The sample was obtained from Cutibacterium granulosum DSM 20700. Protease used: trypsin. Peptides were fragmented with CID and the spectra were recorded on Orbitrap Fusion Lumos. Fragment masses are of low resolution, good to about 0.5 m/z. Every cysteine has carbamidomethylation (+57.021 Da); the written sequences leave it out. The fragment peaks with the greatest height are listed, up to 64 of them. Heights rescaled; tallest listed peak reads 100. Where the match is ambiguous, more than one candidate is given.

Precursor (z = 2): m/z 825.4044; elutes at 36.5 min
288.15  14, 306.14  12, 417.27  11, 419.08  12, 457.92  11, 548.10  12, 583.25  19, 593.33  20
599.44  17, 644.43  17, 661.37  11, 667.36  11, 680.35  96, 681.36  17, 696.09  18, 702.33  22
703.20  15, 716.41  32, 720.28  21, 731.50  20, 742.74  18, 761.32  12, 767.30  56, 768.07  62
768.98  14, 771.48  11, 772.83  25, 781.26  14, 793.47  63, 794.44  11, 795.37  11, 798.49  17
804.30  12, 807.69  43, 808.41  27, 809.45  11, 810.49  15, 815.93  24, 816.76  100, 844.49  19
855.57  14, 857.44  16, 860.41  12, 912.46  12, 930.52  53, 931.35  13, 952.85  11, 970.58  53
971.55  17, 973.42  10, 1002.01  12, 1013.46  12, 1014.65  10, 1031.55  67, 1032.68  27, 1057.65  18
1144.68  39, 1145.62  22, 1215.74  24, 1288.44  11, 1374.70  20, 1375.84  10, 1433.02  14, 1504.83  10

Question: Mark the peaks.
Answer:
593.33: y5
680.35: y6
793.47: y7
930.52: y8
1031.55: y9
1144.68: y10
1215.74: y11
716.41: y13(2+)
306.14: b3
720.28: b7
857.44: b8
970.58: b9
1057.65: b10
1374.70: b13
912.46: y8-18
288.15: b3-18
417.27: b4-18
702.33: b7-18
816.76: p-18(2+)
681.36: y6 M+1
794.44: y7 M+1
931.35: y8 M+1
971.55: b9 M+1
1032.68: y9 M+1
1145.62: y10 M+1
1375.84: b13 M+1

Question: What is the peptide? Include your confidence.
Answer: AFSEALTHLSTSEEK (confidence 99%)

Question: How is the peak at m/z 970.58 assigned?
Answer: Ion: b9. m/z: 970.58. Corresponds to the first 9 residues (AFSEALTHL), charge 1+.

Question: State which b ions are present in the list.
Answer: b3, b7, b8, b9, b10 and b13.

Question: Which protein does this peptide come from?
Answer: Periplasmic binding protein/LacI sugar binding domain-containing protein (H641_09753, U1F7Q0), residues 317 to 331 (not unique: other genes encoding it, 1).

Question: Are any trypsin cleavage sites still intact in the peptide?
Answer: None were missed.